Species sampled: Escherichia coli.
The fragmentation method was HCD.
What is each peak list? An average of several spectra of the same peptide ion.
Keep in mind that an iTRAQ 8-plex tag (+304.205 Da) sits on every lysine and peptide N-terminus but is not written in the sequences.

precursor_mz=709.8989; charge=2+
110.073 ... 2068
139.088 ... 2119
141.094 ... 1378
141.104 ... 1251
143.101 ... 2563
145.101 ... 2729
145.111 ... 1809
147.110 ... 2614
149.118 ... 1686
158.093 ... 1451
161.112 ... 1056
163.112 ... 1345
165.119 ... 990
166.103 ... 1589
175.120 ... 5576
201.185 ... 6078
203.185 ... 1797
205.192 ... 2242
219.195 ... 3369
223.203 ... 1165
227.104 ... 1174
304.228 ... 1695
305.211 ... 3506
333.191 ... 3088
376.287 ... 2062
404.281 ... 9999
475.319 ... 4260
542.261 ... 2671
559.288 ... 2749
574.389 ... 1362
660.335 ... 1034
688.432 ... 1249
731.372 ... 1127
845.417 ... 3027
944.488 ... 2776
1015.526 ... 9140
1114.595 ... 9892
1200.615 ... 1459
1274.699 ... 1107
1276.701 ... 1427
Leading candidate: VAVNATPESAR
Confidence: 99%
Other candidates: none in contention
Order not shown by the fragments: P7-E8, S9-A10
Peaks accounted for:
y1: 175.120
y3: 333.191
y5: 559.288
y6: 660.335
y7: 731.372
y8: 845.417
y9: 944.488
y10: 1015.526
b1: 404.281
b2: 475.319
b3: 574.389
b4: 688.432
y1-NH3: 158.093
y5-NH3: 542.261
a1: 376.287
int(PE): 227.104
intact tag: 305.211